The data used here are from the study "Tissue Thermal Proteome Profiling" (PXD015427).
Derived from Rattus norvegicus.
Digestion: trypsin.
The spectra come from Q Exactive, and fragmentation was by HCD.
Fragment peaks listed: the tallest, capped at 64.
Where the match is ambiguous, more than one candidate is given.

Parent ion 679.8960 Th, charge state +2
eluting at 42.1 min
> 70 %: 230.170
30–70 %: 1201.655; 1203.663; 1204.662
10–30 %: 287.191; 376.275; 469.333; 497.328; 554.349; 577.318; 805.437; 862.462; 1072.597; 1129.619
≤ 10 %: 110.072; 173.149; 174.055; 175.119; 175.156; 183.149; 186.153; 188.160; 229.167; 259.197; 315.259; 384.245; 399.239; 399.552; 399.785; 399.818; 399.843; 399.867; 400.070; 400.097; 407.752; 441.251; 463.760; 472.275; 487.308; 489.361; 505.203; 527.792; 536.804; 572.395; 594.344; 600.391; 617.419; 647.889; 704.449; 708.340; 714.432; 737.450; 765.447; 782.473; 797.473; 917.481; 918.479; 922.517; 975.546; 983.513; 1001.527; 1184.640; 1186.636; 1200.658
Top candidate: (tmt)-GPLGPNW(diox)K(tmt)
Match confidence: probable, 90%
Calculated mass: 1357.7760 Da | Precursor mass error: +1.1 ppm | Explained intensity: 54% | Bond coverage: 6 of 7 | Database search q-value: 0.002 | Order taken from the database: P5-N6
Assigned peaks:
230.170: cleaved tag
287.191: b1
862.462: y5
376.275: y1
554.349: b4
469.333: a3
805.437: y4
497.328: b3
577.318: y2-17
1072.597: y7
594.344: y2
259.197: a1
384.245: b2
975.546: y6
983.513: b7
765.447: b6
737.450: a6
536.804: y7(2+)